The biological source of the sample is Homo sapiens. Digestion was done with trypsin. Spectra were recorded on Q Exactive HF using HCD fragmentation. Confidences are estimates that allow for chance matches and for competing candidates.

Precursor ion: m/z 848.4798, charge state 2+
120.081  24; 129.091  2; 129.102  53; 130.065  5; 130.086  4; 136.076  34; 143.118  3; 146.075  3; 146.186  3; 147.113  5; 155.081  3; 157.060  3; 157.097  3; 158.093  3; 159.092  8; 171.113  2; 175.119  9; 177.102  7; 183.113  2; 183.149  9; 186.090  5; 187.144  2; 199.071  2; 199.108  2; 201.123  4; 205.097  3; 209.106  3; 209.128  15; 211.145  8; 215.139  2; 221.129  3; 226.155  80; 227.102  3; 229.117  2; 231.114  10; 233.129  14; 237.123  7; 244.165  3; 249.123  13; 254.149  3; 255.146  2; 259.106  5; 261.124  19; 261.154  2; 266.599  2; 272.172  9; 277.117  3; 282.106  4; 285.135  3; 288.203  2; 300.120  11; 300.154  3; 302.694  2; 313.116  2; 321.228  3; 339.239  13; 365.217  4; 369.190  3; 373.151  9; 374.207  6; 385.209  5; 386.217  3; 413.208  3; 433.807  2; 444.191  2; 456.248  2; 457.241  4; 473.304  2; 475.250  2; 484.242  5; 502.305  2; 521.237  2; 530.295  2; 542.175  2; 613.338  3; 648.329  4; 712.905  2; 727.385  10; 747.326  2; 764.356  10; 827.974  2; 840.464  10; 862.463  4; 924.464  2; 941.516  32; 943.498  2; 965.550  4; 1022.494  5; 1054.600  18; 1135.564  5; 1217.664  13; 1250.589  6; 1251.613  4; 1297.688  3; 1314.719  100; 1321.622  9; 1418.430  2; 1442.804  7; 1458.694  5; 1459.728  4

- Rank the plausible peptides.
  #1 (+43.01)-LPKPYITINNLNPR [probable]

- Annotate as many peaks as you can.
  175.119 y(1)+; 272.172 y(2)+; 386.217 y(3)+; 613.338 y(5)+; 727.385 y(6)+; 840.464 y(7)+; 941.516 y(8)+; 1054.600 y(9)+; 1217.664 y(10)+; 1314.719 y(11)+; 1442.804 y(12)+; 157.097 b(1)+; 254.149 b(2)+; 712.905 b(12)++; 158.093 y(1)-NH3+; 255.146 y(2)-NH3+; 369.190 y(3)-NH3+; 1297.688 y(11)-NH3+; 365.217 b(3)-NH3+; 129.102 a(1)+; 226.155 a(2)+; 187.144 internal-IT-CO; 215.139 internal-IT; 233.129 internal-PY-CO; 261.124 internal-PY; 374.207 internal-PYI; 502.305 internal-KPYI; 136.076 immonium Y

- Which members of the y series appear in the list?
  y1, y2, y3, y5, y6, y7, y8, y9, y10, y11 and y12.

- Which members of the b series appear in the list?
  b1, b2 and b12.

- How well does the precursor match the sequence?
  A theoretical m/z of 848.4807 puts the error at -1.0 ppm.

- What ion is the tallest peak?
  At m/z 1314.719: y(11)+, corresponding to the last 11 residues (PYITINNLNPR), charge 1+.